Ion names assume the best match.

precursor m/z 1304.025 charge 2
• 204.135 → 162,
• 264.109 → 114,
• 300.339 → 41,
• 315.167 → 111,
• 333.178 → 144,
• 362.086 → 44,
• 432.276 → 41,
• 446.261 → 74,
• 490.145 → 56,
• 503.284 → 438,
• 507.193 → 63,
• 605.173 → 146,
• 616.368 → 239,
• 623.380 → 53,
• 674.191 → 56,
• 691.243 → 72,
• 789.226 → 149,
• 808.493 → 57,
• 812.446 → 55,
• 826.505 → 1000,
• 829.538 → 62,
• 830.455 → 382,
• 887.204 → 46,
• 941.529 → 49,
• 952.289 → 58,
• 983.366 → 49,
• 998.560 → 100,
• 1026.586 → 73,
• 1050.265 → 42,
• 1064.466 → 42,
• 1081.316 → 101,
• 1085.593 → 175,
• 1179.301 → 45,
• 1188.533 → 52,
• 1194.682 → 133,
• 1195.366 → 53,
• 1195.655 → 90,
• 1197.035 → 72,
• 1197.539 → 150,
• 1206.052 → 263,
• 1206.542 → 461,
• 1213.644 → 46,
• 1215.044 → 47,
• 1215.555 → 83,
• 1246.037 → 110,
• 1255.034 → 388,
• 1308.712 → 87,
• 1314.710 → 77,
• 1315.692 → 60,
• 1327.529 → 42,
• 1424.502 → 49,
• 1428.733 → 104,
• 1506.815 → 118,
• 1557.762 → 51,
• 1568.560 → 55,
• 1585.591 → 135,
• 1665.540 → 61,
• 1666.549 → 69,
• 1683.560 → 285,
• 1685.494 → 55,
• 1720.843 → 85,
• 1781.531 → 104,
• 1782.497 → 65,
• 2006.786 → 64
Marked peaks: 204.135 (y2), 264.109 (b3-H3PO4), 315.167 (y3-H2O), 333.178 (y3), 362.086 (b3), 446.261 (y4), 490.145 (b5), 503.284 (y5), 507.193 (b6-H3PO4), 605.173 (b6), 616.368 (y6), 623.380 (internal-PLLGLE), 674.191 (b7-H3PO4), 789.226 (b8-H3PO4), 808.493 (y8-H2O), 826.505 (y8), 887.204 (b8), 941.529 (y9), 952.289 (b9-H3PO4), 998.560 (y10), 1050.265 (b9), 1081.316 (b10-H3PO4), 1085.593 (y11), 1179.301 (b10), 1195.366 (b11-H3PO4), 1213.644 (y12), 1255.034 (precursor-H3PO4²⁺), 1314.710 (y13), 1428.733 (y14), 1557.762 (y15), 1683.560 (b16-H3PO4), 1720.843 (y16), 1781.531 (b16), 2006.786 (b19-H3PO4)
Potential peptides:
#1 HGS[+79.9663]GADS[+79.9663]DYENTQSGDPLLGLEGK (confident)
PTMs: phosphorylation on S3 and phosphorylation on S7; Monoisotopic mass: 2606.0211 Da; Backbone bonds with an ion: 17 of 23; Protein's organism: Homo sapiens; Residues the ladder does not order: H1-S3, G4-A5, S7-D8, P17-L18, G23-K24

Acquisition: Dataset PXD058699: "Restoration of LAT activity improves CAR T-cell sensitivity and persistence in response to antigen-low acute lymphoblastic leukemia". Source organism: Homo sapiens. Conditions of this sample: strain: Jurkat (CD22BBz CAR clone) co-incubated with NALM6; material: cells; time: 15 min co-incubation; extract: phosphopeptides (TiO2 and Fe-NTA enrichment); fraction: high pH fraction 11. Protease used: trypsin. Instrument: Q Exactive HF-X, HCD.